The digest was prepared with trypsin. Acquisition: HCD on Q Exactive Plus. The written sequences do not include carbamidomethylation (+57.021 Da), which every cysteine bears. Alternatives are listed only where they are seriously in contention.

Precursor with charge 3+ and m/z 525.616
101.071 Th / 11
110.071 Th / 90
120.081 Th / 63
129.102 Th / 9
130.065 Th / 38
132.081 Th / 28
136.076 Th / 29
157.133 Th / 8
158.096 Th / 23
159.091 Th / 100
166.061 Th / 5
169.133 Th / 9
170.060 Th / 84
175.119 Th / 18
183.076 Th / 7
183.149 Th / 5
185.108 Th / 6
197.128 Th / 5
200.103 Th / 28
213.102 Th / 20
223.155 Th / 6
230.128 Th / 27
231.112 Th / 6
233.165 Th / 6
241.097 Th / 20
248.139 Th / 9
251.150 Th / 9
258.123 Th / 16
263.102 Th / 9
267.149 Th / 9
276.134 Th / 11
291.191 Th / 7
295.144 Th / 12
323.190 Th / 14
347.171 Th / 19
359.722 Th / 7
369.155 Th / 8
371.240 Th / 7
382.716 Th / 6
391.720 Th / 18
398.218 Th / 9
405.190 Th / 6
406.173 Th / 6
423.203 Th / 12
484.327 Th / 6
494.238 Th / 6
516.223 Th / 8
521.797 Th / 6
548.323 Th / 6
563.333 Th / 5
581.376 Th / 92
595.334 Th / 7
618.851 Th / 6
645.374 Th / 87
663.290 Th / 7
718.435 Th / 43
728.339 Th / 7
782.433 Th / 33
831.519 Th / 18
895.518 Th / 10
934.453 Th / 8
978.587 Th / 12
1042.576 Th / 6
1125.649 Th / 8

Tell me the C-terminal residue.
Arginine, i.e. R.

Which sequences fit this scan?
1) WAQFFIHPLM(+15.99)IR [99%]

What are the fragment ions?
101.071,immonium Q
110.071,immonium H
120.081,immonium F
159.091,immonium W
175.119,y1
200.103,int(AQ)
223.155,int(IH-28)
230.128,a2
248.139,int(QF-28)
251.150,int(IH)
258.123,b2
267.149,int(FF-28)
276.134,int(QF)
291.191,y5-64^2
295.144,int(FF)
323.190,y5^2
347.171,int(AQF)
359.722,y6-64^2
369.155,b3-17
371.240,y3-64
391.720,y6^2
398.218,int(FIH)
423.203,int(QFF)
484.327,y4-64
494.238,int(AQFF)
516.223,b4-17
521.797,y8^2
548.323,y4
563.333,y9-64^2
581.376,y5-64
595.334,y9^2
645.374,y5
663.290,b5-17
718.435,y6-64
782.433,y6
831.519,y7-64
895.518,y7
978.587,y8-64
1042.576,y8
1125.649,y9-64

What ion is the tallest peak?
The signal at m/z 159.091 corresponds to immonium W, namely the immonium ion of tryptophan.